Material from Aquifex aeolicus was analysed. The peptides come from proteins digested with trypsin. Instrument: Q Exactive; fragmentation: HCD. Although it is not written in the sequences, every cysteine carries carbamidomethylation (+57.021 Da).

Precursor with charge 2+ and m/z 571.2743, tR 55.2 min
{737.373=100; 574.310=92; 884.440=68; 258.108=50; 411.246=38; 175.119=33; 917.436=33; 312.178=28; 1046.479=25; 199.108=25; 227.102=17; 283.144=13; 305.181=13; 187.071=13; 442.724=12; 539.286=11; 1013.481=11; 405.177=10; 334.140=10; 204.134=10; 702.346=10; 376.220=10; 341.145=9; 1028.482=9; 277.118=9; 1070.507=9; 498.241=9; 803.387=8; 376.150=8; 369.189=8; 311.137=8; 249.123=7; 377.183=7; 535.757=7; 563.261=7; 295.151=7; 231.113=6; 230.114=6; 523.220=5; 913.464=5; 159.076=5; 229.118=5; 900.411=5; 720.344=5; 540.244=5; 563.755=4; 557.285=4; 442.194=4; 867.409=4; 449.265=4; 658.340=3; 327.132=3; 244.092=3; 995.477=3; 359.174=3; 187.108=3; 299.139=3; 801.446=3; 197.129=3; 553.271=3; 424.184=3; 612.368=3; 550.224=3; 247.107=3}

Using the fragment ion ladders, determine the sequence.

The precursor at m/z 571.2743, charge 2+, has a neutral mass of 1140.534 Da.

y ions: C-terminus first, starting mass water plus a proton (19.018):
y1 175.119: +156.101 = R
y2 312.178: +137.059 = H
y3 411.246: +99.068 = V
y4 574.310: +163.064 = Y
y5 737.373: +163.063 = Y
y6 884.440: +147.067 = F
y7 1013.481: +129.041 = E
y8 1070.507: +57.026 = G
From the final y ion to the full peptide (MH+): 71.03 = A

From a start of one proton (1.007), the b ions read from the N-terminal end:
b? 258.108: +257.101 = a gap that fits A + W, or C(+57.02) + P, or E + Q (order open)
b? 405.177: +147.069 = F

Matched to AGEFYYVHR, 1140.535 Da calc.

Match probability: 0.99
Annotation: 159.076 internal-GE-CO; 175.119 y1; 187.071 internal-GE; 230.114 a3; 249.123 internal-EF-CO; 258.108 b3; 277.118 internal-EF; 283.144 internal-FY-CO; 295.151 y2-NH3; 299.139 internal-YY-CO; 311.137 internal-FY; 312.178 y2; 327.132 internal-YY; 334.140 internal-GEF; 369.189 y5 2+; 377.183 a4; 405.177 b4; 411.246 y3; 442.724 y6 2+; 498.241 y7-H2O 2+; 535.757 y8 2+; 550.224 b5-H2O; 557.285 y4-NH3; 563.261 internal-YYVH; 574.310 y4; 720.344 y5-NH3; 737.373 y5; 867.409 y6-NH3; 884.440 y6; 995.477 y7-H2O; 1013.481 y7; 1070.507 y8